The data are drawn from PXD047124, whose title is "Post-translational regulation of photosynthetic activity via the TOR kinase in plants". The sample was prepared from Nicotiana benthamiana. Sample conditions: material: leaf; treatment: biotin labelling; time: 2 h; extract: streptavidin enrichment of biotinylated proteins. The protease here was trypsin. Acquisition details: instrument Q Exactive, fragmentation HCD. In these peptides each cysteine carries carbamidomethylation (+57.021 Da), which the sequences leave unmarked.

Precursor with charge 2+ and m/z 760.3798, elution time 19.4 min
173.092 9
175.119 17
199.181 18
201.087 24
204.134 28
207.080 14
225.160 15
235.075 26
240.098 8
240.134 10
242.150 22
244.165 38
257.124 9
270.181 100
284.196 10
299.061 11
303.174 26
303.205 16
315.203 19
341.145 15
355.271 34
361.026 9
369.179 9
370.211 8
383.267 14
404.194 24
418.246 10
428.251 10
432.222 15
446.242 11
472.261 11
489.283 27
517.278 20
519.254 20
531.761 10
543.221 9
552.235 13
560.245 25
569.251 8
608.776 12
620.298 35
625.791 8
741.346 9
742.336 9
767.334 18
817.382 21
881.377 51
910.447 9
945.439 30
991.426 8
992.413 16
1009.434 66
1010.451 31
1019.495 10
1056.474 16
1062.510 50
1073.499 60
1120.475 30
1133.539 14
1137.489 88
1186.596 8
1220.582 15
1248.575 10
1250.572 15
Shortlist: {"VGLIQQNM[Oxidation]TSEQR": 0.99}
Mods: oxidation on M8
Bond coverage: 10 of 12
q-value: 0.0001
Residues the ladder does not order: V1-L3
Assigned peaks: 175.119 -> y1+; 242.150 -> int IQ; 257.124 -> int QQ; 270.181 -> b3+; 284.196 -> int GLI; 303.174 -> y2+; 355.271 -> a4+; 370.211 -> int IQQ; 383.267 -> b4+; 432.222 -> y3+; 519.254 -> y4+; 560.245 -> y9-H2O++; 569.251 -> y9++; 620.298 -> y5+; 625.791 -> y10++; 767.334 -> y6+; 817.382 -> y7-CH4SO+; 881.377 -> y7+; 945.439 -> y8-CH4SO+; 991.426 -> y8-H2O+; 992.413 -> y8-NH3+; 1009.434 -> y8+; 1073.499 -> y9-CH4SO+; 1120.475 -> y9-NH3+; 1137.489 -> y9+; 1250.572 -> y10+